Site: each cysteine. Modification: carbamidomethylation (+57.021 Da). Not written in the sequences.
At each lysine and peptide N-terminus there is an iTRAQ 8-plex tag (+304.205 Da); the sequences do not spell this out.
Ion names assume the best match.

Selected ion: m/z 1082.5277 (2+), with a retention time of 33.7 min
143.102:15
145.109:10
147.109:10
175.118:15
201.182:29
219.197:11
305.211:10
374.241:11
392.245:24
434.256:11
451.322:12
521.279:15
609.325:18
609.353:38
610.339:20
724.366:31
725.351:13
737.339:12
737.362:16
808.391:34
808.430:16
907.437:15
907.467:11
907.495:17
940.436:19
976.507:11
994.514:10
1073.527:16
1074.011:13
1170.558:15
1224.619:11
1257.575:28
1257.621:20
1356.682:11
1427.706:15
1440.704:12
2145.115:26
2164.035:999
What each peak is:
175.118  y1
609.325  y5
724.366  y6
940.436  y8
1170.558  y10
1257.575  y11
1427.706  y13
392.245  b1
521.279  b2
737.362  b4
808.391  b5
907.467  b6
994.514  b7
1224.619  b9
1440.704  b11
976.507  b7-H2O
1073.527  p-H2O^2
1074.011  p-NH3^2
2164.035  p
305.211  cleaved tag
Candidate peptides: {"SESEAVSMVTDDTSVFR": 0.99}
Monoisotopic mass: 2163.0308 Da
Precursor error: +4.6 ppm
Cleavages seen: 10 of 16
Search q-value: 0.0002
Protein match: PB1-like domain-containing protein (Ahy_A08g040669, A0A445BZZ4)

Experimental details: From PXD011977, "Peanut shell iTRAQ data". The sample derives from Arachis hypogaea. Recorded for this sample: run type: fraction series; material: shell; extract: high-pH reversed-phase peptide fraction; itraq channels: mixed treatment conditions. For digestion, trypsin was used. Spectrometer: TripleTOF 5600.